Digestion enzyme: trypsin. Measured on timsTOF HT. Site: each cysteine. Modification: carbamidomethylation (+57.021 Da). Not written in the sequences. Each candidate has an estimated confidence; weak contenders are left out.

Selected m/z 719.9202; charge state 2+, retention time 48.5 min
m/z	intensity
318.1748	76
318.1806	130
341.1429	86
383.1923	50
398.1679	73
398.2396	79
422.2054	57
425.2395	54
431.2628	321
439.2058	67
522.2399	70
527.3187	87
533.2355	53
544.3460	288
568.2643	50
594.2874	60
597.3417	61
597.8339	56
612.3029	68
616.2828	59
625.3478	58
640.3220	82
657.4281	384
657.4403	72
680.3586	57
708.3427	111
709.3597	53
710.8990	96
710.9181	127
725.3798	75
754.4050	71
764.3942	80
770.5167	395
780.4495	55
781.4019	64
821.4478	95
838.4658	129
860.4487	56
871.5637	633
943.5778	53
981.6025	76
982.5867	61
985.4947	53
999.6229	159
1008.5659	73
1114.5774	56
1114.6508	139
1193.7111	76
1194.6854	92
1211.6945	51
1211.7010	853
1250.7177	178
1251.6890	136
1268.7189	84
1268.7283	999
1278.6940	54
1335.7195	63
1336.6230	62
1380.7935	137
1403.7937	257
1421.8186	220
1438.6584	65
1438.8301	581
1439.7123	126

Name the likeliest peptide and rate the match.
1. GLGPDQTLLLLNGK	very strong, 99%

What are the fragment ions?
y11+ 1211.7010
y8+ 871.5637
precursor+ 1438.8301
y7+ 770.5167
y6+ 657.4281
y4+ 431.2628
y5+ 544.3460
y12-H2O+ 1250.7177
y9+ 999.6229
y10+ 1114.6508
y12-NH3+ 1251.6890
precursor-H2O++ 710.9181
y11-NH3+ 1194.6854
y5-NH3+ 527.3187
y12+ 1268.7189
b8-H2O+ 764.3942
internal LLNG 398.2396
y3+ 318.1748
y9-H2O+ 981.6025
internal GPDQ 398.1679
b10+ 1008.5659
y9-NH3+ 982.5867
y11-H2O++ 597.3417
b5-H2O+ 422.2054
y11-NH3++ 597.8339
internal LGPD 383.1923
b6+ 568.2643

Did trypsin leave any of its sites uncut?
No site was missed.

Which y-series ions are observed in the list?
y3, y4, y5, y6, y7, y8, y9, y10, y11 and y12.